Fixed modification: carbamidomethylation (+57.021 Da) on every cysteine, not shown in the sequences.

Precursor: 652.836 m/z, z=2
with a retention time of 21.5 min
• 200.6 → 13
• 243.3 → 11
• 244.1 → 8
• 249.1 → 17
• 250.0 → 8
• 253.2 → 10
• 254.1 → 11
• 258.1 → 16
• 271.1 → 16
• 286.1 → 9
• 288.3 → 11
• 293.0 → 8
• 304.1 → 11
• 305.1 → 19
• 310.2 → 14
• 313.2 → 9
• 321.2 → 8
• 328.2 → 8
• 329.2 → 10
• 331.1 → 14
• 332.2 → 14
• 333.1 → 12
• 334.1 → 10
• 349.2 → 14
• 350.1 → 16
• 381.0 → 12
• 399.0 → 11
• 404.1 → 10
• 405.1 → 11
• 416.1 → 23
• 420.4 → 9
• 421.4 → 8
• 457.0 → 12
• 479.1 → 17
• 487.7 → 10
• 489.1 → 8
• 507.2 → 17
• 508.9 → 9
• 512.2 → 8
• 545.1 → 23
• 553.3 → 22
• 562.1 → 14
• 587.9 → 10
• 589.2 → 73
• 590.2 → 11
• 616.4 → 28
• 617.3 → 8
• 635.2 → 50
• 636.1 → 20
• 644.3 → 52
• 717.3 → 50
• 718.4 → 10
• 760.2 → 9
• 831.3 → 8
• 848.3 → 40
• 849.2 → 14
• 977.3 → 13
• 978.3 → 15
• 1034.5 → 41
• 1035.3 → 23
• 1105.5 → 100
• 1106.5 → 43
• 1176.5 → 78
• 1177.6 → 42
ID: KAAGEMTAEQLR
Est. probability: 99%
PTMs: none; Formula: C53H93N17O19S; Theoretical neutral mass: 1303.6554 Da; Backbone bonds with an ion: 9 of 11; Residues whose order the peaks leave open: Q10-R12
Annotated peaks: 254.1 (b3-NH3), 271.1 (b3), 328.2 (b4), 416.1 (y3), 457.0 (b5), 545.1 (y4), 553.3 (y10^2), 589.2 (y11^2), 616.4 (y5), 617.3 (y5 iso1), 644.3 (parent-H2O^2), 717.3 (y6), 718.4 (y6 iso1), 760.2 (b8), 831.3 (y7-NH3), 848.3 (y7), 849.2 (y7 iso1), 977.3 (y8), 1034.5 (y9), 1035.3 (y9 iso1), 1105.5 (y10), 1106.5 (y10 iso1), 1176.5 (y11), 1177.6 (y11 iso1)

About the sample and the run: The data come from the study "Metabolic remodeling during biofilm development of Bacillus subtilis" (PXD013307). Organism of origin: Bacillus subtilis subsp. subtilis NCIB 3610 = ATCC 6051 = DSM 10. Recorded for this sample: strain: NCIB 3610; material: pellicle biofilm cells; time: 32 h. The sample was digested using trypsin. Fragmentation by HCD. Fragments were measured at unit resolution, so match them within 0.5 m/z.